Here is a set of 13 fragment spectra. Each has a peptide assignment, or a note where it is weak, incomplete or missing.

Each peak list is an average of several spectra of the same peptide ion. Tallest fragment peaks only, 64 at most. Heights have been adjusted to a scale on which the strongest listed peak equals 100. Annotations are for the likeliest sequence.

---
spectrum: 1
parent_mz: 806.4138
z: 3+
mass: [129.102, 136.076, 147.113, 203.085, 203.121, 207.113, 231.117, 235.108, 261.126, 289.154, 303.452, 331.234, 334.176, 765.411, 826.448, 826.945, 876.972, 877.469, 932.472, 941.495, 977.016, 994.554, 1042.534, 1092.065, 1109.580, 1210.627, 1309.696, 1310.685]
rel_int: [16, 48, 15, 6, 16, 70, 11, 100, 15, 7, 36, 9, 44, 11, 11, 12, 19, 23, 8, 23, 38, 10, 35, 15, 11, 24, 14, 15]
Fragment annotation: 147.113 (y1+), 331.234 (y3+), 765.411 (y7+), 994.554 (y9+), 1109.580 (y10+), 1210.627 (y11+), 1309.696 (y12+), 826.448 (y15++), 876.972 (y16++), 941.495 (y17++), 977.016 (y18++), 1042.534 (y19++), 1092.065 (y20++), 235.108 (b2+), 334.176 (b3+), 129.102 (y1-H2O+), 207.113 (a2+), 203.085 (internal MA), 203.121 (internal VM-CO), 231.117 (internal VM), 136.076 (imm Y), 826.945 (y15++ isotope), 877.469 (y16++ isotope), 1310.685 (y12+ isotope)
Match: AYVMAETTQLVTDTKAFTDAIK
Reliability: confident
Monoisotopic mass: 2416.2196 Da | Explained intensity: 90% | Species: Escherichia coli

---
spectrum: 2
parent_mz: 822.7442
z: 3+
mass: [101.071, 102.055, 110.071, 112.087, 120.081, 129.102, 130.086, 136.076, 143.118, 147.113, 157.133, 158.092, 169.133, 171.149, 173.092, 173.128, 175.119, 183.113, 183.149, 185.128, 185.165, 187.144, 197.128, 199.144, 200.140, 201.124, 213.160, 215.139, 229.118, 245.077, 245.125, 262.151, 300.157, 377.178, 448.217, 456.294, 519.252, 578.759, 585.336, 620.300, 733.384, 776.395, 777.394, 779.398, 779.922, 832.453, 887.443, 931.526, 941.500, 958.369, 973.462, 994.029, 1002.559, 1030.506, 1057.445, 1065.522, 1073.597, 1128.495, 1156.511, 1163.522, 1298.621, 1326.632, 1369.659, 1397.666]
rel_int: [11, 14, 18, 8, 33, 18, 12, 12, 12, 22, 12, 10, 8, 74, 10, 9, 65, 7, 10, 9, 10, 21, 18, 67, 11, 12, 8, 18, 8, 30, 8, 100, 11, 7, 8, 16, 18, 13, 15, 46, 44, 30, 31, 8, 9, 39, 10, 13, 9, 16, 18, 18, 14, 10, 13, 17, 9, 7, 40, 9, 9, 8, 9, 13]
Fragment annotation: 175.119 (y1+), 262.151 (y2+), 377.178 (y3+), 448.217 (y4+), 519.252 (y5+), 620.300 (y6+), 733.384 (y7+), 832.453 (y8+), 931.526 (y9+), 1002.559 (y10+), 1073.597 (y11+), 158.092 (y1-NH3+), 245.125 (y2-NH3+), 112.087 (imm R-NH3), 120.081 (imm F)
Match: C[+57.0215]VVALGDTDFTDVAAVVITAADSR
Reliability: probable
Monoisotopic mass: 2465.2108 Da | Explained intensity: 35%

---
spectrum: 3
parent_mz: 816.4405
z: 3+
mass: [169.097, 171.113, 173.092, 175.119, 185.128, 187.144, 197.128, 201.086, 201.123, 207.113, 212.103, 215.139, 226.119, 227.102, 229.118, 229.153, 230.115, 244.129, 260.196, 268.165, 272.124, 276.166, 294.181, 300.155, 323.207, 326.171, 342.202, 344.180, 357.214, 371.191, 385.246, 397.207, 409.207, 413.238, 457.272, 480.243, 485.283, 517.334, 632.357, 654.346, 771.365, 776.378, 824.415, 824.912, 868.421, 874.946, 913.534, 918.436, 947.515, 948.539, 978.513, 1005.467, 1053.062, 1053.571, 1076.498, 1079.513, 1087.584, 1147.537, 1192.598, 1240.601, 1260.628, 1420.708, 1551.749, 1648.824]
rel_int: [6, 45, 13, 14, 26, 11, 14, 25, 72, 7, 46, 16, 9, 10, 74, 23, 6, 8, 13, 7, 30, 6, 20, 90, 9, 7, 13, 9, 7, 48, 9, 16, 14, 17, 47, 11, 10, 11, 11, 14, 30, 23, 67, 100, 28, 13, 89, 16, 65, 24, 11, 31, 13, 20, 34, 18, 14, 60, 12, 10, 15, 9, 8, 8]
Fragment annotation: 260.196 (y2+), 517.334 (y4+), 632.357 (y5+), 913.534 (y8+), 457.272 (y8++), 947.515 (y16++), 229.118 (b2+), 342.202 (b3+), 201.123 (a2+), 300.155 (internal ALD), 323.207 (internal PPK), 326.171 (internal LPN[+0.9840]), 357.214 (internal LDK), 397.207 (internal PALD), 654.346 (internal PALDKE), 771.365 (internal PKTWEE)
Match: DLLPN[+0.9840]PPKTWEEIPALDKELK
Reliability: probable
Monoisotopic mass: 2446.2995 Da | Explained intensity: 36% | Species: Escherichia coli

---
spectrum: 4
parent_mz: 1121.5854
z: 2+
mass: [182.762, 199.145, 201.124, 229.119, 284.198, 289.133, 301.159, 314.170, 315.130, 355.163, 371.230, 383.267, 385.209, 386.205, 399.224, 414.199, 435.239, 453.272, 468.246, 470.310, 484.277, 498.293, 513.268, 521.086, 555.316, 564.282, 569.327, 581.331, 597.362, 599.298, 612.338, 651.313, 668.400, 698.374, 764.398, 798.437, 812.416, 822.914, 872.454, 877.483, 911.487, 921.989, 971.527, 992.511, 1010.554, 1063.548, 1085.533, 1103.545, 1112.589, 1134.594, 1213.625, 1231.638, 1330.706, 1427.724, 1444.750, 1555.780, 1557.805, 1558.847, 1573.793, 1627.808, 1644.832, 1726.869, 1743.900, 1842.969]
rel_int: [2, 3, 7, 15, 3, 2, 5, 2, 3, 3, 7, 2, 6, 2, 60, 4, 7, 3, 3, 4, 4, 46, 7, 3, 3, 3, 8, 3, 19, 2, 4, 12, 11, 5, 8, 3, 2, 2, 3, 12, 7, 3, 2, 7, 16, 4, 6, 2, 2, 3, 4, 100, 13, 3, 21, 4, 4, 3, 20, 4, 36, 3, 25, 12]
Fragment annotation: 435.239 (y3+), 564.282 (y4+), 651.313 (y5+), 764.398 (y6+), 877.483 (y7+), 992.511 (y8+), 1063.548 (y9+), 1134.594 (y10+), 1231.638 (y11+), 1330.706 (y12+), 229.119 (b2+), 399.224 (b4+), 498.293 (b5+), 597.362 (b6+), 668.400 (b7+), 1213.625 (y11-H2O+), 1427.724 (y13-H2O+), 1627.808 (y15-H2O+), 1726.869 (y16-H2O+), 201.124 (a2+), 371.230 (a4+), 1112.589 (p-H2O++), 199.145 (internal VV), 284.198 (internal IAV), 289.133 (internal C[+57.0215]K), 355.163 (internal PAAD), 383.267 (internal IAVV), 468.246 (internal PAADI), 581.331 (internal PAADIL)
Match: DIAVVVAEN[+0.9840]VPAADILSEC[+57.0215]KK
Reliability: confident
Monoisotopic mass: 2241.1563 Da | Explained intensity: 61% | Species: Escherichia coli

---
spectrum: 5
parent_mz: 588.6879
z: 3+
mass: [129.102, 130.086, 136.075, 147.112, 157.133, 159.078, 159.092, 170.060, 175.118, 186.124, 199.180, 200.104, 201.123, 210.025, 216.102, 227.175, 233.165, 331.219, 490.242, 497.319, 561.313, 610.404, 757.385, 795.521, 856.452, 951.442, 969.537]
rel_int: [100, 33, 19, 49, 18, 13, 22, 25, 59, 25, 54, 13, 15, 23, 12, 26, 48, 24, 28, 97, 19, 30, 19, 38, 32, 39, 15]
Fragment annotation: 175.118 (y1+), 497.319 (y4+), 610.404 (y5+), 795.521 (y7+), 757.385 (b7+), 856.452 (b8+), 969.537 (b9+)
Match: AREVAETVLGKLPKPR
Reliability: probable
Monoisotopic mass: 1763.0418 Da | Explained intensity: 32% | Species: Escherichia coli

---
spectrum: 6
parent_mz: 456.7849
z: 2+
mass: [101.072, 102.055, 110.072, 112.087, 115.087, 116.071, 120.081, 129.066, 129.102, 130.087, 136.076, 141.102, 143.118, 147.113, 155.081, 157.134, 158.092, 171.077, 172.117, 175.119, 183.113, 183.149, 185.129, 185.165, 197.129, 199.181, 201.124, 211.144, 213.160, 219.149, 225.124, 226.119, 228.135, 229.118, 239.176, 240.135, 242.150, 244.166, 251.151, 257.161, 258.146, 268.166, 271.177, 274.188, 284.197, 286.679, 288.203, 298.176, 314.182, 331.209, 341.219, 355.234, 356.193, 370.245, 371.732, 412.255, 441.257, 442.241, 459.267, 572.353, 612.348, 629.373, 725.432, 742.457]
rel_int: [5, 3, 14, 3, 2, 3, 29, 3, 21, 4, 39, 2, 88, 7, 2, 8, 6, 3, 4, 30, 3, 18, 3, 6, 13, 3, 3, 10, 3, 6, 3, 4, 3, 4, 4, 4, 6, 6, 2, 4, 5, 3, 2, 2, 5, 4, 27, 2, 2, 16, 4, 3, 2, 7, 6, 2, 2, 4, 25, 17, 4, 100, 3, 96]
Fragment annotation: 175.119 (y1+), 274.188 (y2+), 331.209 (y3+), 459.267 (y4+), 572.353 (y5+), 286.679 (y5++), 629.373 (y6+), 742.457 (y7+), 371.732 (y7++), 284.197 (b3+), 341.219 (b4+), 158.092 (y1-NH3+), 257.161 (y2-NH3+), 314.182 (y3-NH3+), 441.257 (y4-H2O+), 442.241 (y4-NH3+), 612.348 (y6-NH3+), 725.432 (y7-NH3+), 143.118 (a2+), 185.165 (internal VL-CO), 213.160 (internal VL), 242.150 (internal LQ), 356.193 (internal GLQG), 412.255 (internal LGLQ), 101.072 (imm Q), 112.087 (imm R-NH3)
Match: AVLGLQGVR
Reliability: confident
Monoisotopic mass: 911.5553 Da | Explained intensity: 61% | Species: Escherichia coli

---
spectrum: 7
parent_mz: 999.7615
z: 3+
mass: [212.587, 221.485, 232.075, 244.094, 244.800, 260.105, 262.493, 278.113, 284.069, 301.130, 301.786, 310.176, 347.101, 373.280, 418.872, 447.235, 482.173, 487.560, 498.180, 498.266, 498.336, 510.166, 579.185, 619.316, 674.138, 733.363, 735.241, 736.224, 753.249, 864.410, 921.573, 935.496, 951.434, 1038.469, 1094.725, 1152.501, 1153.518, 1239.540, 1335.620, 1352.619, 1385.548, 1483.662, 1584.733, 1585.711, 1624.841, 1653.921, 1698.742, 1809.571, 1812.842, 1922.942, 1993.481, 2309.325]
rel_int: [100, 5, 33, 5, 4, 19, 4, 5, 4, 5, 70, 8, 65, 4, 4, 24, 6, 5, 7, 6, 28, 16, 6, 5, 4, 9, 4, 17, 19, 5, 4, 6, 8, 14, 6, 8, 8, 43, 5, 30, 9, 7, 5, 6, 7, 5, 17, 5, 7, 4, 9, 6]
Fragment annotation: 310.176 (y2+), 447.235 (y3+), 619.316 (y5+), 733.363 (y6+), 864.410 (y7+), 951.434 (y8+), 1038.469 (y9+), 1152.501 (y10+), 1239.540 (y11+), 1352.619 (y12+), 1483.662 (y13+), 1812.842 (y16+), 232.075 (b2+), 347.101 (b3+), 510.166 (b4+), 753.249 (b6+), 735.241 (b6-H2O+), 736.224 (b6-NH3+), 482.173 (a4+), 244.094 (internal NE), 278.113 (internal YN), 301.130 (internal HY), 1153.518 (y10+ isotope)
Match: C[+57.0215]ADYNEPTSFLN[+0.9840]TMLSNSSMNTAHYK
Reliability: probable
Monoisotopic mass: 2996.2627 Da | Explained intensity: 49% | Species: Escherichia coli

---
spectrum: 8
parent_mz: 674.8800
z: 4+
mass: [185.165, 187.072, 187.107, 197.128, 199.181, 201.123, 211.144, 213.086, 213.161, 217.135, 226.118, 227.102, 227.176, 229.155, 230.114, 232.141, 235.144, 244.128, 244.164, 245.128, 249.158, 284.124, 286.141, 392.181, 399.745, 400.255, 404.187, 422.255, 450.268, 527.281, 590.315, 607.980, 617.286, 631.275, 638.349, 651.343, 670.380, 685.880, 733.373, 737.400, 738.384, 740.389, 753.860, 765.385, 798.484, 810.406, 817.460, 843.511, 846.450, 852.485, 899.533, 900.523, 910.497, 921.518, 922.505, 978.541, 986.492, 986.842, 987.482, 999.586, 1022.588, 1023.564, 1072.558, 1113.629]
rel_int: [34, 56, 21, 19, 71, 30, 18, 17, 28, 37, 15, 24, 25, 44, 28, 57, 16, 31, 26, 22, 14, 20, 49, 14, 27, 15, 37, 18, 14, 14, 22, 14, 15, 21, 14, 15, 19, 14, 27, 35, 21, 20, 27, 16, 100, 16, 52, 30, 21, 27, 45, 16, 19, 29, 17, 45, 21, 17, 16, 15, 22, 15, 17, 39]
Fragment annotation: 798.484 (y7+), 399.745 (y7++), 899.533 (y8+), 450.268 (y8++), 1113.629 (y10+), 187.072 (b2+), 286.141 (b3+), 670.380 (p-H2O++++), 392.181 (internal YLD), 900.523 (y8+ isotope)
Match: DAVLGGVRPDLTLYLDVTPEVGLKR
Reliability: possible

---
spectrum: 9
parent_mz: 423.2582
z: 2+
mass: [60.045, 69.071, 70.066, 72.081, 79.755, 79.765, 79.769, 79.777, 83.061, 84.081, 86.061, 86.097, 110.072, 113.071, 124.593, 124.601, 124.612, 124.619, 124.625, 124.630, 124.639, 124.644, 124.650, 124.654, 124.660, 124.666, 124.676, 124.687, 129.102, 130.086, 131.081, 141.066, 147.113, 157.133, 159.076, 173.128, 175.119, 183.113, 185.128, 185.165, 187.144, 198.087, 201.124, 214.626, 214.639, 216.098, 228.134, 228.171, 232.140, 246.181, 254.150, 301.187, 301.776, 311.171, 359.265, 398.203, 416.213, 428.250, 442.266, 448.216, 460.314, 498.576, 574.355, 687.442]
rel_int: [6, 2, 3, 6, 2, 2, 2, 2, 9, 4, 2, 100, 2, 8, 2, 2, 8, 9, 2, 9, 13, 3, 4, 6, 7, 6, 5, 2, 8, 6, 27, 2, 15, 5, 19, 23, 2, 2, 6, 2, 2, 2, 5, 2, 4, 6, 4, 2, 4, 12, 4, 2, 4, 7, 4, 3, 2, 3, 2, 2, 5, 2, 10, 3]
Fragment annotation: 147.113 (y1+), 246.181 (y2+), 359.265 (y3+), 460.314 (y4+), 574.355 (y5+), 687.442 (y6+), 159.076 (b2+), 129.102 (y1-H2O+), 130.086 (y1-NH3+), 228.171 (y2-H2O+), 141.066 (b2-H2O+), 254.150 (b3-H2O+), 131.081 (a2+), 173.128 (internal SI-CO), 183.113 (internal SI-H2O), 198.087 (internal NT-H2O), 201.124 (internal SI), 216.098 (internal NT), 228.134 (internal IN), 416.213 (internal SINT), 428.250 (internal NTIV), 442.266 (internal INTI), 60.045 (imm S), 72.081 (imm V), 84.081 (imm K-NH3), 86.097 (imm L/I)
Match: ASINTIVK
Reliability: confident
Monoisotopic mass: 844.5018 Da | Explained intensity: 64% | Species: Escherichia coli

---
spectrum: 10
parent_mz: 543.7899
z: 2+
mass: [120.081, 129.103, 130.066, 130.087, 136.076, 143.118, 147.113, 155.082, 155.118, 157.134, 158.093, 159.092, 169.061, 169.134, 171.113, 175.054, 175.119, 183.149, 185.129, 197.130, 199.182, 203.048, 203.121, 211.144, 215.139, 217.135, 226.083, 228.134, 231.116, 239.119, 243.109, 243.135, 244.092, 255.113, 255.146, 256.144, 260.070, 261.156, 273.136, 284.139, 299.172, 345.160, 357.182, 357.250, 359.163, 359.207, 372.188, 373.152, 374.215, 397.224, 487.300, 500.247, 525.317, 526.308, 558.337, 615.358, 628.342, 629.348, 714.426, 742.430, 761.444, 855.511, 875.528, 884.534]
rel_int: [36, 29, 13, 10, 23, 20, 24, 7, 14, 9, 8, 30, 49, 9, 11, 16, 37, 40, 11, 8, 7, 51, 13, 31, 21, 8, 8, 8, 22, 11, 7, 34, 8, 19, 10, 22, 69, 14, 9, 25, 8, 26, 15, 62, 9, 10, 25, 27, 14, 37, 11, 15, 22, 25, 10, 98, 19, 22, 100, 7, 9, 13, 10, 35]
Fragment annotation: 175.119 (y1+), 374.215 (y3+), 487.300 (y4+), 558.337 (y5+), 615.358 (y6+), 714.426 (y7+), 884.534 (y9+), 203.048 (b1+), 260.070 (b2+), 373.152 (b3+), 158.093 (y1-NH3+), 175.054 (a1+), 345.160 (a3+), 228.134 (internal VGA)
Match: [+42.0106]-C[+57.0215]GIVGAIAQR
Reliability: confident
Monoisotopic mass: 1085.5652 Da | Explained intensity: 36% | Species: Escherichia coli

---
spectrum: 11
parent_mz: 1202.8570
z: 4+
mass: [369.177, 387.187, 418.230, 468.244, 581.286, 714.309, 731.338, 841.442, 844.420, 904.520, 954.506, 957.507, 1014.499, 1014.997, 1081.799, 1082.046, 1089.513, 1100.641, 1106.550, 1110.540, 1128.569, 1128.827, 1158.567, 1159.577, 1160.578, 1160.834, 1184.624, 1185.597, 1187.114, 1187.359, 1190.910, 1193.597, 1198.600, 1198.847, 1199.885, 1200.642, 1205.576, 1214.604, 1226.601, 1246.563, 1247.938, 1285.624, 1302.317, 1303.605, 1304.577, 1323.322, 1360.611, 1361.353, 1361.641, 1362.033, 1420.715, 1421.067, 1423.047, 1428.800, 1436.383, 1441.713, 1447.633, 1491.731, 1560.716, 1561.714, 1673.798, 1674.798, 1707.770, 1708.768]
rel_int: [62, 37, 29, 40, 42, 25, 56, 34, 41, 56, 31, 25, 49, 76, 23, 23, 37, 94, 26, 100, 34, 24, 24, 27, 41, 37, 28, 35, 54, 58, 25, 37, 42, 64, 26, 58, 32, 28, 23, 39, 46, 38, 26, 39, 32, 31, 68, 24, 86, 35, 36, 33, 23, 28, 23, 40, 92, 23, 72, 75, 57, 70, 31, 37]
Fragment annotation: 418.230 (y4+), 581.286 (y5+), 904.520 (y8+), 1100.641 (y10+), 1428.800 (y13+), 1200.642 (y23++), 1106.550 (y31+++), 1247.938 (y35+++), 1285.624 (y36+++), 1323.322 (y37+++), 1441.713 (y41+++), 387.187 (b4+), 841.442 (b9+), 954.506 (b10+), 1491.731 (b15+), 1302.317 (b38+++), 369.177 (b4-H2O+), 468.244 (b5-H2O+), 1198.600 (p-NH3++++), 1198.847 (p-NH3++++ isotope)
Match: AVESVGGQLLITADHGNAEQM[+15.9949]RDPATGQAHTAHTNLPVPLIYVGDK
Reliability: probable
Monoisotopic mass: 4807.3988 Da | Explained intensity: 31% | Species: Escherichia coli

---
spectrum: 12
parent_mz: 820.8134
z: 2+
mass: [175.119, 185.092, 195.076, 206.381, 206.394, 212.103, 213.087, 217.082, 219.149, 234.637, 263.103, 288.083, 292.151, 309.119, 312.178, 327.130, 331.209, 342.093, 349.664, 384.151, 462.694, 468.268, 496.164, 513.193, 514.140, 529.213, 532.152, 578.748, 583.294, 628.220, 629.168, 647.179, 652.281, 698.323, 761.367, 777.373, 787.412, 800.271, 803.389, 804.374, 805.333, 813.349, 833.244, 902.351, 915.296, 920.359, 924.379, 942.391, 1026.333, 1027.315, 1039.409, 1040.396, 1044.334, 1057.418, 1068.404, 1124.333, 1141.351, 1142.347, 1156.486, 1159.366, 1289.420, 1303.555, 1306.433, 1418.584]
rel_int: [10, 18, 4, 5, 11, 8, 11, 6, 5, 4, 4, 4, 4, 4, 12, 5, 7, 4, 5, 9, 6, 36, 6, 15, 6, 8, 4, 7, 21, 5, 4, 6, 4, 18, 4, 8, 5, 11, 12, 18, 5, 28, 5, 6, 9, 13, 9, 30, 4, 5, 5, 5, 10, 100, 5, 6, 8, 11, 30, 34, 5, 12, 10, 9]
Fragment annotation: 175.119 (y1+), 331.209 (y3+), 805.333 (y7+), 920.359 (y8+), 902.351 (y8-H2O+), 342.093 (b3-H2O+)
Match: DDEDFVDEDDDGVR
Reliability: probable
Monoisotopic mass: 1639.6122 Da | Explained intensity: 6% | Species: Escherichia coli

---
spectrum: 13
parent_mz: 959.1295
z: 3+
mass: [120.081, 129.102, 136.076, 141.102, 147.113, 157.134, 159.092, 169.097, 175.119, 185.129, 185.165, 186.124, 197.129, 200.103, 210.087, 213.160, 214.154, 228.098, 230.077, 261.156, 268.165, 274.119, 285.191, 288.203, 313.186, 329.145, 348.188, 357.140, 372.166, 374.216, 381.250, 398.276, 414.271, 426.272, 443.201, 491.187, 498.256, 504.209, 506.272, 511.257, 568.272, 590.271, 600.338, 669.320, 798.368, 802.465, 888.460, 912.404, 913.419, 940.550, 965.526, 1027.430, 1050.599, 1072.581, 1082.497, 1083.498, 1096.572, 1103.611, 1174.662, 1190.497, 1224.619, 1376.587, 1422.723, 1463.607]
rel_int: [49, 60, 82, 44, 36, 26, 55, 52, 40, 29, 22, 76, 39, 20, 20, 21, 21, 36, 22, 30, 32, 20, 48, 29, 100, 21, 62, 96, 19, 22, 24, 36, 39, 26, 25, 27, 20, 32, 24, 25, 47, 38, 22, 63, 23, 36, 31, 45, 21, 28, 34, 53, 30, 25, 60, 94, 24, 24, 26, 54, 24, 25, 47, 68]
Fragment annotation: 147.113 (y1+), 129.102 (y1-H2O+), 120.081 (imm F), 136.076 (imm Y)
Match: C[+57.0215]EIQVSYAIGVAEPTSIM[+15.9949]VETFGTEK
Reliability: possible

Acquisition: The sample was taken from Escherichia coli. Fragment ions were generated by HCD.